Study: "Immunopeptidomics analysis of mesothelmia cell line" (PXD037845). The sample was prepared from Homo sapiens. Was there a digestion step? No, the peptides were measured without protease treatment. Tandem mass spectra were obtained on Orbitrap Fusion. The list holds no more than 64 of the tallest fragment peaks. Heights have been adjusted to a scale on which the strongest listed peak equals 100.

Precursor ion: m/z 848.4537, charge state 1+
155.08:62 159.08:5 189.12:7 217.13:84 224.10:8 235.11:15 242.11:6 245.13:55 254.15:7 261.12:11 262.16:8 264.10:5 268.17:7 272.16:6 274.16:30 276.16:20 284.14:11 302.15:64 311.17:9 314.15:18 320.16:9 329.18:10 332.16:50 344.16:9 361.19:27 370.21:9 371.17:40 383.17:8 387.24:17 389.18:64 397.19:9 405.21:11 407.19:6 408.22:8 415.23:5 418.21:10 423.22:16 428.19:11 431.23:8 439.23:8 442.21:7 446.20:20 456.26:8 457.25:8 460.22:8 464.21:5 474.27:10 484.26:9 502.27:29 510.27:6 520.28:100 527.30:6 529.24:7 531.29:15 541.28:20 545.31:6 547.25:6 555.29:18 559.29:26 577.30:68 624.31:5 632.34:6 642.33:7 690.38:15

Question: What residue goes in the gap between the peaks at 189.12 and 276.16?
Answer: The interval measures 87.04 and matches serine (S), residue mass 87.03.

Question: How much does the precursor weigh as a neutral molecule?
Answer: 847.446 Da, i.e. (m/z − 1.00728) × 1.

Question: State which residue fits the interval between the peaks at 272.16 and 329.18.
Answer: The observed gap, 57.02, agrees with the residue mass of glycine (G), 57.02.

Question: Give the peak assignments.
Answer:
189.12  y2
276.16  y3
423.22  y4
520.28  y5
577.30  y6
690.38  y7
159.08  b2
272.16  b3
329.18  b4
405.21  y4-H2O
502.27  y5-H2O
559.29  y6-H2O
311.17  b4-H2O
408.22  b5-H2O
555.29  b6-H2O
642.33  b7-H2O
268.17  int. IGP
302.15  int. GPF
314.15  int. PFS-H2O
332.16  int. PFS
389.18  int. GPFS
415.23  int. IGPF

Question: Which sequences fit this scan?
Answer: SAIGPFSGL (confidence 99%)

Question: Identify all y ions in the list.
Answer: y2, y3, y4, y5, y6 and y7.

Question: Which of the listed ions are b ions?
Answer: b2, b3 and b4.

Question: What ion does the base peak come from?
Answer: m/z 520.28 is assigned as y5, that is, the last 5 residues (PFSGL), charge 1+.